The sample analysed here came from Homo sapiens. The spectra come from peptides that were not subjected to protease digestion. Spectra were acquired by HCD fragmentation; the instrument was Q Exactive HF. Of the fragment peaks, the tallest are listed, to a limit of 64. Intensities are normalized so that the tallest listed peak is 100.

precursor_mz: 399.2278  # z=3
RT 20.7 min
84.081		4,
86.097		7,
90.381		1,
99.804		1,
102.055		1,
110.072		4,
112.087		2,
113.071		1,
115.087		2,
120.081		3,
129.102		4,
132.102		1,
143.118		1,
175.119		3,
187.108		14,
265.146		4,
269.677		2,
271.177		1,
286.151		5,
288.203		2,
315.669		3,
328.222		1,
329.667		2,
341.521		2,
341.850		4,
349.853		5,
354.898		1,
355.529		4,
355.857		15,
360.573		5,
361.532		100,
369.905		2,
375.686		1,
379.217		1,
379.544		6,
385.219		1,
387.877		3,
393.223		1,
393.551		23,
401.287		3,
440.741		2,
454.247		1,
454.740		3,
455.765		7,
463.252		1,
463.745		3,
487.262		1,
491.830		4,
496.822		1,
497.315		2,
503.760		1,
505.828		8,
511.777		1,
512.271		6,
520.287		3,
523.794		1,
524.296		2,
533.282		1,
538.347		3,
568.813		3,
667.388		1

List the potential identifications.
RESREHLRL
Probability correct: 99%

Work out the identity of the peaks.
Imm-L/I = 86.097; Imm-E = 102.055; Imm-H = 110.072; Imm-R-NH3 = 112.087; y1 = 132.102; b4++ = 265.146; y4++ = 269.677; y2-NH3 = 271.177; b2 = 286.151; y2 = 288.203; b5++ = 329.667; p-H2O+++ = 393.223; p-NH3+++ = 393.551; y3 = 401.287; b7++ = 454.740; y7++ = 455.765; y8-NH3++ = 511.777; y8++ = 520.287; y4 = 538.347; y5 = 667.388